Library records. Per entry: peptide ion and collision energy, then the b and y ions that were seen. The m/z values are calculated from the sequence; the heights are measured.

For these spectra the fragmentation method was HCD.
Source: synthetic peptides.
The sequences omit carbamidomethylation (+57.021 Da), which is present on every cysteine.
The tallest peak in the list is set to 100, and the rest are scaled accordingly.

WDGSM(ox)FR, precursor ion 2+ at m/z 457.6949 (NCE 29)
175.119,11 (y1)
278.631,1 (y4^2+)
302.114,8 (b2)
322.187,18 (y2)
469.223,10 (y3)
556.255,19 (y4)
613.276,82 (y5)
728.303,100 (y6)

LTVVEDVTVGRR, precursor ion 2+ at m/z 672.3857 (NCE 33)
175.119,79 (y1)
215.139,65 (b2)
314.207,23 (b3)
344.217,100 (y6^2+)
388.242,8 (y3)
401.730,27 (y7^2+)
466.251,9 (y8^2+)
515.786,21 (y9^2+)
565.320,33 (y10^2+)
615.844,39 (y11^2+)
657.345,20 (b6)
687.426,33 (y6)
802.453,17 (y7)
931.496,24 (y8)
1030.564,10 (y9)

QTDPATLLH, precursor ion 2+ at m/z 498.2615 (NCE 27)
156.077,100 (y1)
230.114,6 (b2)
269.161,13 (y2)
326.195,38 (y6^2+)
345.140,2 (b3)
382.245,9 (y3)
383.708,6 (y7^2+)
483.293,12 (y4)
554.330,8 (y5)
651.382,32 (y6)
727.362,3 (b7)
766.409,10 (y7)
867.457,4 (y8)

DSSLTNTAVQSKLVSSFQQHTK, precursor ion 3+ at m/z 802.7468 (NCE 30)
147.113,17 (y1)
203.066,13 (b2)
290.098,37 (b3)
385.219,18 (y3)
403.182,11 (b4)
481.738,11 (y8^2+)
695.378,15 (y12^2+)
788.405,12 (y6)
808.941,20 (y14^2+)
844.460,26 (y15^2+)
875.437,17 (y7)
894.984,37 (y16^2+)
952.005,51 (y17^2+)
962.469,69 (y8)
1002.529,100 (y18^2+)
1061.537,29 (y9)
1102.587,25 (y20^2+)
1174.621,16 (y10)

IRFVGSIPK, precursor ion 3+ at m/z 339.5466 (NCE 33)
122.586,1 (y2^2+)
147.113,28 (y1)
244.166,100 (y2)
270.192,47 (b2)
357.250,5 (y3)
417.261,27 (b3)
444.282,2 (y4)
501.303,10 (y5)
516.329,4 (b4)
573.351,8 (b5)
660.383,11 (b6)

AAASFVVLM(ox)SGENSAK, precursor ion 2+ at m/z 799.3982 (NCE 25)
143.081,8 (b2)
147.113,6 (y1)
214.119,9 (b3)
218.150,6 (y2)
301.151,12 (b4)
305.182,8 (y3)
419.225,8 (y4)
448.219,19 (b5)
547.287,29 (b6)
575.792,4 (y11^2+)
605.289,17 (y6)
646.356,21 (b7)
649.326,5 (y12^2+)
692.321,36 (y7)
692.842,2 (y13^2+)
728.361,6 (y14^2+)
759.440,10 (b8)
839.356,50 (y8)
906.475,7 (b9)
952.440,79 (y9)
993.507,3 (b10)
1051.509,100 (y10)
1150.577,52 (y11)
1179.571,2 (b12)
1297.646,16 (y12)
1384.678,8 (y13)
1455.715,1 (y14)

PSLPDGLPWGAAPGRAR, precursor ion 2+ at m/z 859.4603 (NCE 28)
175.119,3 (y1)
185.092,1 (b2)
246.156,1 (y2)
298.176,2 (b3)
510.256,4 (b5)
519.783,4 (y10^2+)
556.331,3 (y5)
567.277,1 (b6)
576.325,1 (y11^2+)
604.836,100 (y12^2+)
627.369,1 (y6)
662.349,3 (y13^2+)
680.361,3 (b7)
710.876,11 (y14^2+)
755.427,1 (y8)
767.418,4 (y15^2+)
810.934,3 (y16^2+)
941.506,1 (y9)
1038.559,8 (y10)
1091.552,2 (b11)
1162.589,2 (b12)
1208.665,4 (y12)
1420.744,1 (y14)
1543.802,1 (b16)

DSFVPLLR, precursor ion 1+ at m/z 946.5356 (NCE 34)
175.119,86 (y1)
288.203,8 (y2)
350.135,26 (b3)
449.203,11 (b4)
498.340,31 (y4)
546.256,7 (b5)
744.477,4 (y6)
831.509,100 (y7)

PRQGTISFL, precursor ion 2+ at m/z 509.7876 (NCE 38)
132.102,56 (y1)
220.124,2 (b4^2+)
254.161,35 (b2)
270.648,18 (b5^2+)
279.170,63 (y2)
327.190,6 (b6^2+)
366.202,3 (y3)
370.706,16 (b7^2+)
382.220,7 (b3)
439.241,10 (b4)
540.289,100 (b5)
653.373,63 (b6)
740.405,100 (b7)
887.473,23 (b8)
921.515,3 (y8)

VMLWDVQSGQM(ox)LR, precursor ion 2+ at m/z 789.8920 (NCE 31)
175.119,16 (y1)
231.116,100 (b2)
288.203,9 (y2)
344.200,33 (b3)
435.238,5 (y3)
530.280,10 (b4)
563.297,4 (y4)
618.296,4 (y10^2+)
645.307,14 (b5)
707.350,61 (y6)
744.375,9 (b6)
835.409,68 (y7)
934.477,39 (y8)
1049.504,85 (y9)
1235.584,41 (y10)
1348.668,16 (y11)

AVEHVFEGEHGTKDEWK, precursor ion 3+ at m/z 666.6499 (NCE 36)
147.113,100 (y1)
171.113,82 (b2)
300.155,7 (b3)
333.192,84 (y2)
353.182,16 (y5^2+)
432.217,6 (y7^2+)
437.214,89 (b4)
462.235,24 (y3)
500.746,43 (y8^2+)
536.283,54 (b5)
568.262,8 (b10^2+)
577.262,20 (y4)
593.778,18 (y10^2+)
683.351,12 (b6)
705.357,17 (y5)
711.344,8 (b13^2+)
731.833,58 (y12^2+)
768.857,10 (b14^2+)
781.368,31 (y13^2+)
806.404,9 (y6)
812.394,11 (b7)
849.897,18 (y14^2+)
863.426,65 (y7)
869.415,11 (b8)
998.458,20 (b9)
1000.485,24 (y8)
1135.517,7 (b10)
1186.549,18 (y10)
1315.591,11 (y11)
1462.660,15 (y12)

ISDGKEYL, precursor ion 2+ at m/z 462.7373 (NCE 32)
132.102,30 (y1)
201.123,38 (b2)
295.165,10 (y2)
373.172,1 (b4)
406.195,7 (y7^2+)
424.208,3 (y3)
501.267,4 (b5)
552.303,13 (y4)
609.324,39 (y5)
630.309,12 (b6)
724.351,37 (y6)
793.373,21 (b7)
811.383,100 (y7)